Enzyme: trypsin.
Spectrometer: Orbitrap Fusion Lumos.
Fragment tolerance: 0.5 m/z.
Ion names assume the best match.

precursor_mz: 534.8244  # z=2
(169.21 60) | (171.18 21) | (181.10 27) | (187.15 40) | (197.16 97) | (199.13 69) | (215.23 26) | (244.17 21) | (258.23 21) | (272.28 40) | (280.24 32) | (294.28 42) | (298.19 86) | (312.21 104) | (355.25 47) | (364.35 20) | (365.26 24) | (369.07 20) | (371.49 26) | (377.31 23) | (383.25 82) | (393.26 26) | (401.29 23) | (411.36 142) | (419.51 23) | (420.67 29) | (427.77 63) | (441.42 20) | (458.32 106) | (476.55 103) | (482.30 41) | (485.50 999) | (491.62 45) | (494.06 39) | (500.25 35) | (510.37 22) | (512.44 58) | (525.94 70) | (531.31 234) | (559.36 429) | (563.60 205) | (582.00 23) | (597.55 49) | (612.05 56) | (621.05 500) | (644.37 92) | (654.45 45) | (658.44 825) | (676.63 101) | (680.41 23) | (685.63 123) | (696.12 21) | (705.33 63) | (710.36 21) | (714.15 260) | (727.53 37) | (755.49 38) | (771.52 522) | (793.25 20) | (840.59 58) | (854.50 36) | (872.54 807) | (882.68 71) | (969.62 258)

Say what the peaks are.
272.28	y2 +PR
458.32	y4 +SV
559.36	y5 +T
658.44	y6 +V
771.52	y7 +I
872.54	y8 +T
969.62	y9 +P
485.50	y9²⁺
197.16	b2 +VP
298.19	b3 +T
411.36	b4 +I
510.37	b5 +V
854.50	y8-H2O
476.55	y9-H2O²⁺
393.26	b4-H2O
680.41	b7-H2O
169.21	a2
383.25	a4
525.94	prec-H2O²⁺

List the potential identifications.
VPTIVTSVPR
Chance of being right: 0.99
Alternative assignments: nothing close

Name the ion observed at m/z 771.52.
What appears at m/z 771.52 is y7, namely the last 7 residues (IVTSVPR), charge 1+.

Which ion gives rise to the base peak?
m/z 485.50: y9²⁺, the last 9 residues (PTIVTSVPR), charge 2+.

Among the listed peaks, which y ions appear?
y2, y4, y5, y6, y7, y8 and y9.

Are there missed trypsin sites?
None.